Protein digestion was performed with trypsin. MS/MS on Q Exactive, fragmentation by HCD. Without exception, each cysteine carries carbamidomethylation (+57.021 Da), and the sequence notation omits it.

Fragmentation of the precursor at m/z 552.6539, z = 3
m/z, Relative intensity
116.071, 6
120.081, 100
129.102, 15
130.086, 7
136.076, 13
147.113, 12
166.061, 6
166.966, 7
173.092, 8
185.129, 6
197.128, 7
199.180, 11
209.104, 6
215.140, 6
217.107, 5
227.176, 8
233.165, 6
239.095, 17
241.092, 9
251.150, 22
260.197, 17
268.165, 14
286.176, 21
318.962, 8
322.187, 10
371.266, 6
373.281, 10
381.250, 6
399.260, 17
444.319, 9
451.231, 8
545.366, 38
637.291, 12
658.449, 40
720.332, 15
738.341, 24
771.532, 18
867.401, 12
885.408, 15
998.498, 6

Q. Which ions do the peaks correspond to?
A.
| m/z | ion |
|---|---|
| 120.081 | Imm-F |
| 129.102 | y1-H2O |
| 130.086 | y1-NH3 |
| 147.113 | y1 |
| 173.092 | internal TA |
| 185.129 | internal AL |
| 197.128 | internal LT-H2O |
| 199.180 | internal LL-CO |
| 209.104 | internal HA |
| 215.140 | internal LT |
| 227.176 | internal LL |
| 251.150 | b2 |
| 260.197 | y2 |
| 268.165 | internal LTA-H2O |
| 286.176 | internal LTA |
| 322.187 | b3 |
| 373.281 | y3 |
| 399.260 | internal LLTA |
| 444.319 | y4 |
| 451.231 | b4 |
| 545.366 | y5 |
| 637.291 | b6 |
| 658.449 | y6 |
| 720.332 | b7-H2O |
| 738.341 | b7 |
| 771.532 | y7 |
| 867.401 | b8-H2O |
| 885.408 | b8 |
| 998.498 | b9 |

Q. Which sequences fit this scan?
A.
1) IHAEADTFLLTALLK - 99%